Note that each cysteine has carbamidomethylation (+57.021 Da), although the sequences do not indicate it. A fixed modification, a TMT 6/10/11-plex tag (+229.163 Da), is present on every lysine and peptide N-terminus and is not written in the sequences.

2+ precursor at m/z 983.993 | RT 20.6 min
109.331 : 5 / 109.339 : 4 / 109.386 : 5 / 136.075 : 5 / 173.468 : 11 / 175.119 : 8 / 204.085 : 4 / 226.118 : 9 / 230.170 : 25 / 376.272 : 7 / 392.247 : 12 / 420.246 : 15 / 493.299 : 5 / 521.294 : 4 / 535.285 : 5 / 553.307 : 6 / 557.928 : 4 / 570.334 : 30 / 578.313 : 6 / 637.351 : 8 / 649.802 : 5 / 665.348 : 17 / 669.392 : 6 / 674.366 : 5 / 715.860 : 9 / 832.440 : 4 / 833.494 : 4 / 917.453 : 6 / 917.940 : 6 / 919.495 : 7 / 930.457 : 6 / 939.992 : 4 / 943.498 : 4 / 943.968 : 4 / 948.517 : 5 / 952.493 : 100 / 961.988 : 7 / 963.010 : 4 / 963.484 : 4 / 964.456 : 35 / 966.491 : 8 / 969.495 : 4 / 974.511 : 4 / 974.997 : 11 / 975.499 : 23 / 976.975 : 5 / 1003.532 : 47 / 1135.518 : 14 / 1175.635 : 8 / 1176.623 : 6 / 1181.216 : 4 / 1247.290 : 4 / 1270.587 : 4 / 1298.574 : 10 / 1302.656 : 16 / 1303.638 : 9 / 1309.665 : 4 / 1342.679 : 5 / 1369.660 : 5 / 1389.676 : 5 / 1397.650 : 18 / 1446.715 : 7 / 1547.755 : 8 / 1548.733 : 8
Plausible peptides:
#1 W[+3.9949]TGSPSDGNYVPQLGR 90%
Chemical formula: C83[13C]4H132N23[15N]O28
Calculated mass: 1965.9747 Da
Explained intensity: 55%
Bond coverage: 9 of 15
From protein: Flagellar associated protein (CHLRE_02g077800v5, A0A2K3E0C1)
Organism: Chlamydomonas reinhardtii
Precursor neutral mass: 1965.971 Da
Matched peaks: imm Y = 136.075, y1 = 175.119, int PQ = 226.118, intact tag = 230.170, a1 = 392.247, b1 = 420.246, a2 = 493.299, b2 = 521.294, y5-NH3 = 553.307, y5 = 570.334, b3 = 578.313, a4 = 637.351, b4 = 665.348, y6 = 669.392, b7 = 964.456, precursor-H2O 2+ = 974.997, precursor-NH3 2+ = 975.499, y9 = 1003.532, b9 = 1135.518, a10 = 1270.587, b10 = 1298.574, y12 = 1302.656, a11 = 1369.660, y13 = 1389.676, b11 = 1397.650, y14 = 1446.715, y15 = 1547.755

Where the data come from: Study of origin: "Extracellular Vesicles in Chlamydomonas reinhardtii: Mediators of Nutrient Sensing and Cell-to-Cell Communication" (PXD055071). Origin (species): Chlamydomonas reinhardtii. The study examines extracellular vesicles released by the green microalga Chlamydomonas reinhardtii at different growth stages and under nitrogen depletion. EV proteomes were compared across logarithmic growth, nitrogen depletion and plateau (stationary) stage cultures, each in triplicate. The sample: material: extracellular vesicles from culture medium. The peptides result from digestion with trypsin. Which instrument and fragmentation? Orbitrap Fusion and HCD.